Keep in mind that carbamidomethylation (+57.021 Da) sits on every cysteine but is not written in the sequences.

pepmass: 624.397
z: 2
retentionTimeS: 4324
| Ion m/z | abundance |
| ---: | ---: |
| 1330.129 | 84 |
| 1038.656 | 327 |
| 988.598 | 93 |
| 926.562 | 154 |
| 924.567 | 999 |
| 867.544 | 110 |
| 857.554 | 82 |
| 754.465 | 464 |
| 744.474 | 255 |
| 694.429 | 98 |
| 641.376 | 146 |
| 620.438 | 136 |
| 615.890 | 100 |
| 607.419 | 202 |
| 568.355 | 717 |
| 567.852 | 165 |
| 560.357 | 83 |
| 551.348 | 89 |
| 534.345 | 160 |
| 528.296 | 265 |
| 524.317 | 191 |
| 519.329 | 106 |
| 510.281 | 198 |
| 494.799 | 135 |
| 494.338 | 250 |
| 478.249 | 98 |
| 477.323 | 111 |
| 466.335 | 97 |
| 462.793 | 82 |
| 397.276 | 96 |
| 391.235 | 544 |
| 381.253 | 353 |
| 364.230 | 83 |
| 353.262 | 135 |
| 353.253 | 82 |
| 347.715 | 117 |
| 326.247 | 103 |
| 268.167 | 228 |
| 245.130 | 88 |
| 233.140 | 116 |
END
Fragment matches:
| m/z | ion |
|---|---|
| 391.235 | y3 |
| 528.296 | y4 |
| 641.376 | y5 |
| 754.465 | y6 |
| 867.544 | y7 |
| 924.567 | y8 |
| 462.793 | y8++ |
| 519.329 | y9++ |
| 567.852 | y10++ |
| 381.253 | b4 |
| 494.338 | b5 |
| 607.419 | b6 |
| 857.554 | b8 |
| 551.348 | b10++ |
| 510.281 | y4-H2O |
| 353.253 | a4 |
| 615.890 | parent-NH3++ |
| 245.130 | internal-PF |
| 268.167 | internal-PLG |
| 477.323 | internal-ILIH |
Leading candidate: LPLGILIHPFK 99%
Chemical formula: C63H102N14O12; Monoisotopic mass: 1246.7802 Da; Cleavages seen: 9 of 10; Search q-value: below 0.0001; Residues whose order the peaks leave open: P9-F10

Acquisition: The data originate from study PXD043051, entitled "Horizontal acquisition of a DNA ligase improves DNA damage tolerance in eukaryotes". The sample analysed here came from Adineta vaga. Experimental condition: material: whole animal soluble protein extract. The peptides result from digestion with trypsin. Run on timsTOF Pro.